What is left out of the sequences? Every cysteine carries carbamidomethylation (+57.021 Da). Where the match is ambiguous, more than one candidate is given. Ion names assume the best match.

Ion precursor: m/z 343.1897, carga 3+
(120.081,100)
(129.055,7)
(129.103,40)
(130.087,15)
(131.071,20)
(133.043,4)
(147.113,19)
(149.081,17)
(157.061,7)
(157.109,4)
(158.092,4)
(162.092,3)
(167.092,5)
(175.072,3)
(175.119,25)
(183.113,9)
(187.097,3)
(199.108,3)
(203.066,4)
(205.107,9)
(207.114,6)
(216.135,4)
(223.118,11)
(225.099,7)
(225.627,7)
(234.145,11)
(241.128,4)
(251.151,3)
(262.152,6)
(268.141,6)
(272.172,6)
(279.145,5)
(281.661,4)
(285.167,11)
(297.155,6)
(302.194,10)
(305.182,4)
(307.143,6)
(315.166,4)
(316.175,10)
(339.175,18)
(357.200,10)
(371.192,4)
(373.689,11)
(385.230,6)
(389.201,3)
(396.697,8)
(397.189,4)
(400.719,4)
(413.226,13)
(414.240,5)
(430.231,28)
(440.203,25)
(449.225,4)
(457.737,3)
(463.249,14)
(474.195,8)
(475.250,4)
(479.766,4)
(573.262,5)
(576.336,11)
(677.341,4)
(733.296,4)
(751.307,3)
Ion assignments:
y1-H2O: 129.103
y1: 147.113
y1-NH3: 130.087
y5: 463.249
y6: 576.336
y2: 234.145
y7²⁺: 357.200
b3-H2O: 297.155
y8²⁺: 400.719
y2-H2O: 216.135
y3: 305.182
b3: 315.166
y9-NH3²⁺: 449.225
b8-NH3²⁺: 389.201
y9²⁺: 457.737
Assignment: LNSHLSAASK
Reliability: 99%
PTMs: none | Formula: C43H74N14O15 | Theoretical neutral mass: 1026.5458 Da | Precursor mass error: +1.4 ppm | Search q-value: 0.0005 | Protein: Meiosis-specific coiled-coil domain-containing protein MEIOC (Meioc, A2AG06) | Organism: Mus musculus | Order not fixed by the main ion series: S6-A7

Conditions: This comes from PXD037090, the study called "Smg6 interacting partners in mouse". Species: Mus musculus. Recorded for this sample: material: testis lysate; treatment: immunoprecipitation with anti-SMG7. Enzyme used for proteolysis: trypsin. Acquisition: HCD on LTQ Orbitrap Elite.